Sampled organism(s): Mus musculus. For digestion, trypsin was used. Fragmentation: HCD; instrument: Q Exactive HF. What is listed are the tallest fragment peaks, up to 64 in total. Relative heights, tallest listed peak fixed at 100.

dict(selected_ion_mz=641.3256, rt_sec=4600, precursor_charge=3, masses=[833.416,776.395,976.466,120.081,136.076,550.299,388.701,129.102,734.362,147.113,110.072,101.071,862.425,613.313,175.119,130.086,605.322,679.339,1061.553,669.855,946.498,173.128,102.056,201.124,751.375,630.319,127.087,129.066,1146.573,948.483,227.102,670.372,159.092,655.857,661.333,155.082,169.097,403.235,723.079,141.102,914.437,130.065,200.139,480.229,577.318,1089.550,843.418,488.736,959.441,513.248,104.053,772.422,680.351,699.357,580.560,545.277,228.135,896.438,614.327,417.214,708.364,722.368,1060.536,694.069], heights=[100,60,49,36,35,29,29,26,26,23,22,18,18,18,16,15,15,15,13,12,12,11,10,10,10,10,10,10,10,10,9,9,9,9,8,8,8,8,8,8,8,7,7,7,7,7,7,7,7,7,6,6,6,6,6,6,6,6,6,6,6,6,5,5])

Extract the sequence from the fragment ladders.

Precursor record: m/z 641.3256 | charge 3+ | neutral mass 1920.955 Da.

In the y series, reading runs from the C-terminus and begins at water plus a proton (19.018):
y1 175.119: +156.101 = R
y3 403.235: +228.116 = a gap that fits D + L/I, or E + V (order open)
y4 550.299: +147.064 = F
y5 679.339: +129.040 = E
y6 776.395: +97.056 = P
y7 833.416: +57.021 = G
y8 946.498: +113.082 = L/I
y9 1060.536: +114.038 = N
Between the last y ion and the whole peptide (MH+): 861.43 = unidentified residues

b ladder, read from the N-terminal end, beginning with a proton (1.007):
b(n) 605.322: +604.315 = unidentified residues
b(n) 734.362: +129.040 = E
b(n) 862.425: +128.063 = Q
b(n) 976.466: +114.041 = N
b(n) 1089.550: +113.084 = L/I
b(n) 1146.573: +57.023 = G

Partial sequence: (604.315 Da)EQNLGPEF(228.116 Da)R. Read L as L or I.

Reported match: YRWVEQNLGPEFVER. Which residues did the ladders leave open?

Gap 604.315 -> YRWV (604.312)
Gap 228.116 -> VE (228.111)
The peptide's calculated mass is 1920.948 Da.

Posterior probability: 99%
Assignments:
m/z 101.07: immonium Q
m/z 102.06: immonium E
m/z 120.08: immonium F
m/z 127.09: int GP-CO
m/z 136.08: immonium Y
m/z 155.08: int GP
m/z 159.09: immonium W
m/z 175.12: y1
m/z 200.14: int NL-CO
m/z 227.10: int PE
m/z 228.14: int NL
m/z 388.70: y6^2+
m/z 403.24: y3
m/z 417.21: y7^2+
m/z 480.23: b7-NH3^2+
m/z 488.74: b7^2+
m/z 545.28: b8^2+
m/z 550.30: y4
m/z 605.32: b4
m/z 613.31: b10-H2O^2+
m/z 661.33: y5-H2O
m/z 679.34: y5
m/z 734.36: b5
m/z 751.38: b12-H2O^2+
m/z 776.40: y6
m/z 833.42: y7
m/z 862.43: b6
m/z 946.50: y8
m/z 959.44: b7-NH3
m/z 976.47: b7
m/z 1060.54: y9
m/z 1061.55: a8
m/z 1089.55: b8
m/z 1146.57: b9